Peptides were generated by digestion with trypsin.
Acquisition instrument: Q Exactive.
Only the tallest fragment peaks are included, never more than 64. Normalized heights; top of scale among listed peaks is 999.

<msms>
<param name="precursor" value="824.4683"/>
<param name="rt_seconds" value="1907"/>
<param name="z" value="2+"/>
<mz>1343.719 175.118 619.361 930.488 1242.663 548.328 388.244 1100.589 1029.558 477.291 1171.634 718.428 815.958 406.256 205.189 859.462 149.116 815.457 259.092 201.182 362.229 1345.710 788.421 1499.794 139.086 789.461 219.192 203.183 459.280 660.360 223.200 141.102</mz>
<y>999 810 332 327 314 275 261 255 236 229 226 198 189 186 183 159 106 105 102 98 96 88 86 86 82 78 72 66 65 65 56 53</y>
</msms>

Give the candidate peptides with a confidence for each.
(itraq8)-TAAAVAAQSGILDR - firm

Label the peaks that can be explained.
175.118  y1
406.256  b1
459.280  b2-H2O
477.291  b2
548.328  b3
619.361  b4
660.360  y6
718.428  b5
788.421  y7
789.461  b6
815.457  parent-H2O^2
815.958  parent-NH3^2
859.462  y8
930.488  y9
1029.558  y10
1100.589  y11
1171.634  y12
1242.663  y13

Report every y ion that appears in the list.
y1, y6, y7, y8, y9, y10, y11, y12 and y13.

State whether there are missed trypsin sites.
The peptide contains none.

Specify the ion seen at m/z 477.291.
Assignment for m/z 477.291: b2, i.e. the first 2 residues (TA), charge 1+.